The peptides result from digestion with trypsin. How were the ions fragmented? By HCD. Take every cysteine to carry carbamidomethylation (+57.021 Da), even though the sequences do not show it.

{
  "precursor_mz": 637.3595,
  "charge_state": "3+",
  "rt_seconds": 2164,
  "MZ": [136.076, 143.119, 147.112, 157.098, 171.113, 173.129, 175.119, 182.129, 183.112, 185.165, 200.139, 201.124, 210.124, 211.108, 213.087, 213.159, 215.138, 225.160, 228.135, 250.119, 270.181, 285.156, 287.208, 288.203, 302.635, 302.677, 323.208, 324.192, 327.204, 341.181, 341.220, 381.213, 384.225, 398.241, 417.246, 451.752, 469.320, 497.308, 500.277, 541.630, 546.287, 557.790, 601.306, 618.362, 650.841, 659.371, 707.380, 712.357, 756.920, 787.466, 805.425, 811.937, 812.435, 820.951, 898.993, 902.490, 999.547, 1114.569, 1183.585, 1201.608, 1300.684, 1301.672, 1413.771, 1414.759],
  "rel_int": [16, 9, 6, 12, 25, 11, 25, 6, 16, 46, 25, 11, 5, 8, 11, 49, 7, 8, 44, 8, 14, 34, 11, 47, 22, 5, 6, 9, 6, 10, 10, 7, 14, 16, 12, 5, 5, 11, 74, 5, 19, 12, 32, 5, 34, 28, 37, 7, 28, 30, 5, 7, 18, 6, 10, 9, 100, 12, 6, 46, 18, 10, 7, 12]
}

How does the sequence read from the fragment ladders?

For precursor m/z 637.3595 and charge 3+: neutral mass 1909.057 Da.

y series from the C-terminal end, starting value H2O + H+ (19.018):
y1 175.119: +156.101 = R
y2 288.203: +113.084 = L/I
y3 417.246: +129.043 = E
y4 546.287: +129.041 = E
y5 659.371: +113.084 = L/I
y6 787.466: +128.095 = K
y7 902.490: +115.024 = D
y8 999.547: +97.057 = P
y9 1114.569: +115.022 = D
y10 1201.608: +87.039 = S
y11 1300.684: +99.076 = V
y12 1413.771: +113.087 = L/I
Last y ion to whole peptide (MH+): 496.29 = residues not identified by this step

b series, read from the N-terminus, starting from a proton (1.007):
b2 171.113: +170.106 = a gap, perhaps A + V, or G + L/I
b3 270.181: +99.068 = V
b4 398.241: +128.060 = Q
b5 497.308: +99.067 = V

Reading, N- to C-terminus: <gap 170.106>VQVLVSDPDKLEELR (unresolved stretches are given as masses). L is written for L/I.

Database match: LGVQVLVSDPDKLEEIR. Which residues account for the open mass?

LG accounts for the 170.106 gap (calc. 170.106).
Calculated mass 1909.052 Da; observed 1909.057 Da.

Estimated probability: 0.99
Annotated peaks:
175.119	y1
288.203	y2
417.246	y3
546.287	y4
659.371	y5
787.466	y6
902.490	y7
451.752	y7^2
999.547	y8
500.277	y8^2
1114.569	y9
557.790	y9^2
1201.608	y10
601.306	y10^2
1300.684	y11
650.841	y11^2
1413.771	y12
707.380	y12^2
756.920	y13^2
820.951	y14^2
898.993	y16^2
171.113	b2
270.181	b3
398.241	b4
497.308	b5
811.937	b15^2
1183.585	y10-H2O
812.435	y14-NH3^2
381.213	b4-NH3
143.119	a2
157.098	internal-GV
185.165	internal-VL-CO
200.139	internal-VQ-CO
213.087	internal-DP
213.159	internal-VL
228.135	internal-VQ
285.156	internal-GVQ
327.204	internal-VQV
341.181	internal-PDK
341.220	internal-QVL
384.225	internal-GVQV